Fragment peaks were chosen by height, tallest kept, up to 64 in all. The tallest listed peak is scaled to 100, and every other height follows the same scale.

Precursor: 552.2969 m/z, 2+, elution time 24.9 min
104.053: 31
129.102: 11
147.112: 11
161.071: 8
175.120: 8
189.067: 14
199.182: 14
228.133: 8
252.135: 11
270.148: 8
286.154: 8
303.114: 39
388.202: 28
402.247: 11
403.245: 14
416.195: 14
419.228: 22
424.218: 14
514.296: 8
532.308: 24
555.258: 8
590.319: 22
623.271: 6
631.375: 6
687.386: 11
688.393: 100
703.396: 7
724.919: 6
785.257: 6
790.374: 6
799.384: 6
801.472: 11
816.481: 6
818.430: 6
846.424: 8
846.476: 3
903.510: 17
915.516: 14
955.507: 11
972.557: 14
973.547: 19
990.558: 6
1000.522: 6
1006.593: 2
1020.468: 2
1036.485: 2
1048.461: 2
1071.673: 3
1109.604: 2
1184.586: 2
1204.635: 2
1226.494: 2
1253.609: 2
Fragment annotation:
147.112  y1 +K
419.228  y4 +TGN
532.308  y5 +L
631.375  y6 +V
688.393  y7 +G
801.472  y8 +I
915.516  y9 +N
972.557  y10 +G
189.067  b2 +MG
303.114  b3 +N
416.195  b4 +I
129.102  y1-H2O
514.296  y5-H2O
955.507  y10-NH3
555.258  b6-NH3
388.202  a4
228.133  int. NI
104.053  imm. M
Top hit: MGNIGVLTGNK
Est. probability: 99%
Chemical formula: C46H82N14O15S
Error: -1.1 ppm
Intensity explained: 59%
Bond coverage: 8 of 10
Observed mass: 1102.579 Da
Stretches of unproven order: T8-N10

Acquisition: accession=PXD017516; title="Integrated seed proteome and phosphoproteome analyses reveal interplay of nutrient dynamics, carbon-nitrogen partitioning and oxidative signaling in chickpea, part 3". Sample from Cicer arietinum. The peptides result from digestion with trypsin. The spectra were recorded on TripleTOF 6600.